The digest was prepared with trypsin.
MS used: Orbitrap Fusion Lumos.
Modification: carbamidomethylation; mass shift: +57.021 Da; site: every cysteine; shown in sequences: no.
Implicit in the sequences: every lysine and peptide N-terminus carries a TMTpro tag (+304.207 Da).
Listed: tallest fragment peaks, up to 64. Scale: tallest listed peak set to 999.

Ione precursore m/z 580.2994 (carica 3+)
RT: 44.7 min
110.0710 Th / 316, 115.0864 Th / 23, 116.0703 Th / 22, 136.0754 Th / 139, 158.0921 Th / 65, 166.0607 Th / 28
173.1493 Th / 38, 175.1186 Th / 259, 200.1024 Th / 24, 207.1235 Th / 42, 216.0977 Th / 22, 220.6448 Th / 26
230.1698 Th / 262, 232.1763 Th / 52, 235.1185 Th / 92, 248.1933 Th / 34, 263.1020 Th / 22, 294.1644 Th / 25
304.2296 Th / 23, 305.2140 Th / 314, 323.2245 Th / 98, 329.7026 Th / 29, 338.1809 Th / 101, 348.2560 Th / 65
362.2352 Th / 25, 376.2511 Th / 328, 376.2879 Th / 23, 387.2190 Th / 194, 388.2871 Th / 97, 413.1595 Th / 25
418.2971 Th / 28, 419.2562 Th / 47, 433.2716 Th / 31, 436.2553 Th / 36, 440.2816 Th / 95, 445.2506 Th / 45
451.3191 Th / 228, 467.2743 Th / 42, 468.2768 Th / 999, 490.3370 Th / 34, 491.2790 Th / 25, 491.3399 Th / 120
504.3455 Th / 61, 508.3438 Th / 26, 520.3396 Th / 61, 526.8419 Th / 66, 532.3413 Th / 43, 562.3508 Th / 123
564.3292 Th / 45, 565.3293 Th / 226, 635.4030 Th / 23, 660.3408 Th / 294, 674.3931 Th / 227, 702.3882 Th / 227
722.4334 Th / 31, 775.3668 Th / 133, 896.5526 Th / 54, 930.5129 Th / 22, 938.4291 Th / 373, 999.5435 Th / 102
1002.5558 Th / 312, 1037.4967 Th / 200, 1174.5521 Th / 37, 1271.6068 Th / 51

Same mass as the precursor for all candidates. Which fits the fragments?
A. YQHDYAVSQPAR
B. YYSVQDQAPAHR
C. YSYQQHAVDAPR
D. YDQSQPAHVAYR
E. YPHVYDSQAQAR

Answer E: YPHVYDSQAQAR.

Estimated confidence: 99%
Annotated peaks:
110.0710: immonium H
136.0754: immonium Y
158.0921: y1-NH3
175.1186: y1
200.1024: int QA
207.1235: int PH-CO
216.0977: int SQ
235.1185: int PH
305.2140: cleaved tag
440.2816: a1
445.2506: y4
468.2768: b1
565.3293: b2
660.3408: y6
674.3931: a3
702.3882: b3
775.3668: y7
938.4291: y8
1037.4967: y9
1174.5521: y10
1271.6068: y11